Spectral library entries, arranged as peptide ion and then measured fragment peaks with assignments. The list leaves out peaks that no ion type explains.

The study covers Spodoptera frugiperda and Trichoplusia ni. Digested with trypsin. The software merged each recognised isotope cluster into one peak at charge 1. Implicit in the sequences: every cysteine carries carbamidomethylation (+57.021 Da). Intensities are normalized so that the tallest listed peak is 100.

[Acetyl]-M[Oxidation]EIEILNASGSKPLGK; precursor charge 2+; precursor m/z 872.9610
<peaks>
	129.102 : 6% [y1-H2O]
	190.053 : 76% [b1]
	204.134 : 18% [y2]
	215.139 : 8% [internal-EI-CO]
	243.135 : 17% [internal-EI]
	255.096 : 14% [b2-CH4SO]
	319.096 : 94% [b2]
	354.166 : 7% [internal-EIE-H2O]
	368.183 : 9% [b3-CH4SO]
	372.178 : 35% [internal-EIE]
	404.184 : 32% [a3]
	414.272 : 55% [y4]
	432.180 : 68% [b3]
	497.228 : 16% [b4-CH4SO]
	542.370 : 7% [y5]
	561.223 : 100% [b4]
	674.308 : 29% [b5]
	686.416 : 14% [y7]
	773.459 : 41% [y8]
	844.486 : 23% [y9]
	958.534 : 90% [y10]
	1054.586 : 8% [y11-NH3]
	1184.700 : 63% [y12]
	1296.714 : 8% [y13-NH3]
	1313.737 : 81% [y13]
</peaks>
P(correct): 99%